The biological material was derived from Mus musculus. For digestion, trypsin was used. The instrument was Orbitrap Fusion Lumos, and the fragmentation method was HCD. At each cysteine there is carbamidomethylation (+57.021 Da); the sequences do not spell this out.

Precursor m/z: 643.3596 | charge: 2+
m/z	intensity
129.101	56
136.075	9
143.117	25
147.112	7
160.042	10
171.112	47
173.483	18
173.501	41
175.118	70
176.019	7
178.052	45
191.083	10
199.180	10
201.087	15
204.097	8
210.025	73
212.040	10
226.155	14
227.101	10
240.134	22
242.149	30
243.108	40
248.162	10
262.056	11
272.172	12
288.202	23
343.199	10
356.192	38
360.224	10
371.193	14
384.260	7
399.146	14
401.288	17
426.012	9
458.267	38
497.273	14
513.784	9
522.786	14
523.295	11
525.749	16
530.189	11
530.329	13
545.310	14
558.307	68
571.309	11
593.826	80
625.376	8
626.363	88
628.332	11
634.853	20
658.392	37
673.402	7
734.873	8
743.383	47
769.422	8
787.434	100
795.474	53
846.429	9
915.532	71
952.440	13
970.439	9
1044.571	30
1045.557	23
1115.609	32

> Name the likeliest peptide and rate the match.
{"VAAEKEQELLR": "very high"}

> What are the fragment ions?
143.117  a2
171.112  b2
175.118  y1
201.087  internal AE
242.149  b3
288.202  y2
343.199  a4
371.193  b4
384.260  y3-NH3
401.288  y3
458.267  y7++
513.784  y8-H2O++
522.786  y8++
530.329  y4
558.307  y9++
593.826  y10++
628.332  b6
634.853  p-NH3++
658.392  y5
769.422  y6-H2O
787.434  y6
915.532  y7
1044.571  y8
1115.609  y9

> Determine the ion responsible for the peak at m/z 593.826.
mz=593.826; ion=y10++; description=the last 10 residues (AAEKEQELLR), charge 2+

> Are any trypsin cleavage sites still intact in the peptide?
It contains 1, located after K5.